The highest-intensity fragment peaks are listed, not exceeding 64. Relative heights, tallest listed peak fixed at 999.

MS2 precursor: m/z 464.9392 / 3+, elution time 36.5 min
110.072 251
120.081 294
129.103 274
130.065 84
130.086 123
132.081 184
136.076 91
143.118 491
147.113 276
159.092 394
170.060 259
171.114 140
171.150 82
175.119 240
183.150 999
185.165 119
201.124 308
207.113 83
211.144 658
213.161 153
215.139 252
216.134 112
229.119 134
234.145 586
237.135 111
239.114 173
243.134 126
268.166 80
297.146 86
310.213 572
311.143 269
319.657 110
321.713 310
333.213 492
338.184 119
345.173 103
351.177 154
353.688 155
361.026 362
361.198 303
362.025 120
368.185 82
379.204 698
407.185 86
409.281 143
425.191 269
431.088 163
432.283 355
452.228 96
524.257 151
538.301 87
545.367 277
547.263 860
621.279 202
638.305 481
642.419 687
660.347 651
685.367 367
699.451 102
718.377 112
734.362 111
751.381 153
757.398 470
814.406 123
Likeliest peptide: WTHVNIPLVVSK (prob. 99%)
Calculated monoisotopic mass: 1391.7925 Da
Precursor mass error: +2.3 ppm
Intensity explained: 41%
Order not fixed by the main ion series: W1-H3
Peak annotations:
642.42	y6
234.15	y2
310.21	PLV internal
333.21	y3
638.31	b5
159.09	imm. W
432.28	y4
321.71	y6^2+
545.37	y5
147.11	y1
129.10	y1-18
425.19	b3
311.14	b5-17^2+
110.07	imm. H
621.28	b5-17
351.18	HVN internal
524.26	b4
409.28	PLVV internal
130.09	y1-17
338.18	THV internal
216.13	y2-18
734.36	b6-17
319.66	b5^2+
452.23	THVN internal
407.19	b3-18

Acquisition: The protease used was trypsin. For these measurements the instrument was Q Exactive.